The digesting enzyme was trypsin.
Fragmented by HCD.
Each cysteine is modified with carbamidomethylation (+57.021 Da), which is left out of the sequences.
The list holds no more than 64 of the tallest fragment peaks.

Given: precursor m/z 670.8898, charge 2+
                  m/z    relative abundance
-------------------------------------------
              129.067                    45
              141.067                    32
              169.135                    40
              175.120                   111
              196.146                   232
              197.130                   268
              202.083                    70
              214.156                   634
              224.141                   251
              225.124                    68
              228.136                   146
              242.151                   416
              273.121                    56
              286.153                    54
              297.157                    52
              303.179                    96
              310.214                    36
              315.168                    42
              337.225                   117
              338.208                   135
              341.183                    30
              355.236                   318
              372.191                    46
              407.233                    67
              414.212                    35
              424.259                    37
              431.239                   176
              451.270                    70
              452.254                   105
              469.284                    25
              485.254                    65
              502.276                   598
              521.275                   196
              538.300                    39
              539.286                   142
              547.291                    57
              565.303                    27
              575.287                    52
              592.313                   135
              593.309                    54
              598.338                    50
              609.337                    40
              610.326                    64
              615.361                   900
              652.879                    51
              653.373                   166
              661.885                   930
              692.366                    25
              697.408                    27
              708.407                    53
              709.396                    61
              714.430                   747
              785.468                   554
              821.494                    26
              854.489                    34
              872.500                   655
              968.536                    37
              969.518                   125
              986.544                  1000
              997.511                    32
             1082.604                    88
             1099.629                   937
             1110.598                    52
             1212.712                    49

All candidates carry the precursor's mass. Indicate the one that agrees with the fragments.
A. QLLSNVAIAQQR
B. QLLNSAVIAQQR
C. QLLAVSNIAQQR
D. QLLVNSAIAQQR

Candidate B.

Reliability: 99%
Assignments: 175.12 y(1); 303.18 y(2); 431.24 y(3); 502.28 y(4); 615.36 y(5); 714.43 y(6); 785.47 y(7); 872.50 y(8); 986.54 y(9); 1099.63 y(10); 1212.71 y(11); 242.15 b(2); 355.24 b(3); 469.28 b(4); 286.15 y(2)-NH3; 414.21 y(3)-NH3; 485.25 y(4)-NH3; 598.34 y(5)-NH3; 697.41 y(6)-NH3; 854.49 y(8)-H2O; 968.54 y(9)-H2O; 969.52 y(9)-NH3; 1082.60 y(10)-NH3; 224.14 b(2)-H2O; 225.12 b(2)-NH3; 337.23 b(3)-H2O; 338.21 b(3)-NH3; 451.27 b(4)-H2O; 452.25 b(4)-NH3; 538.30 b(5)-H2O; 539.29 b(5)-NH3; 609.34 b(6)-H2O; 610.33 b(6)-NH3; 708.41 b(7)-H2O; 709.40 b(7)-NH3; 821.49 b(8)-H2O; 214.16 a(2); 661.89 precursor-H2O²⁺; 202.08 internal-NS; 228.14 internal-LN; 273.12 internal-NSA; 297.16 internal-LNS-H2O; 315.17 internal-LNS; 372.19 internal-NSAV